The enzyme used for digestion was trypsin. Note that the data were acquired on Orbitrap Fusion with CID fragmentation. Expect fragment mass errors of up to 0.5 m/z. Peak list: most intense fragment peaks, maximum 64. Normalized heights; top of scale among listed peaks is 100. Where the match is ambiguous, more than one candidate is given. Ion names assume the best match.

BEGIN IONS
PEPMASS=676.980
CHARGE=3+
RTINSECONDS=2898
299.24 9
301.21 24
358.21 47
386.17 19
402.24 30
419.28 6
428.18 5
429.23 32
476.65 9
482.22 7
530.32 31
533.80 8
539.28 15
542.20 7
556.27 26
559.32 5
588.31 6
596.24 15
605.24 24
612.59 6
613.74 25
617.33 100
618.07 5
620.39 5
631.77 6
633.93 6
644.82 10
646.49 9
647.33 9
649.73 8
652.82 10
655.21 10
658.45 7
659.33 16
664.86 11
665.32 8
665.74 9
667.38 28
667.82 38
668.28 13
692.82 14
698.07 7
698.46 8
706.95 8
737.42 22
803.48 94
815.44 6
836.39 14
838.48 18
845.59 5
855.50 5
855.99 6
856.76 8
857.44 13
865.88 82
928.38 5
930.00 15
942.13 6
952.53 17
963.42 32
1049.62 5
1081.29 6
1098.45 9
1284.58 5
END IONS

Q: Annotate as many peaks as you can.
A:
b3	299.24
y3	301.21
y4	358.21
y8 2+	402.24
y5	429.23
b10 2+	476.65
y9 2+	482.22
y6	530.32
b11 2+	533.80
y10 2+ or b5-NH3	539.28
b5	556.27
y11 2+	596.24
b12-NH3 2+ or b12-H2O 2+	605.24
b12 2+	613.74
y7	617.33
y12 2+	631.77
b13 2+	706.95
y15 2+	737.42
y8	803.48
b16 2+	836.39
b9	838.48
b17-H2O 2+	855.99
y17 2+	865.88
y18 2+	930.00
b19 2+	942.13
b10	952.53
y9	963.42

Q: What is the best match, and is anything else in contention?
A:
1. GLKPC[Carbamidomethyl]PGGANNC[Carbamidomethyl]WSTAGPGK, probability 99%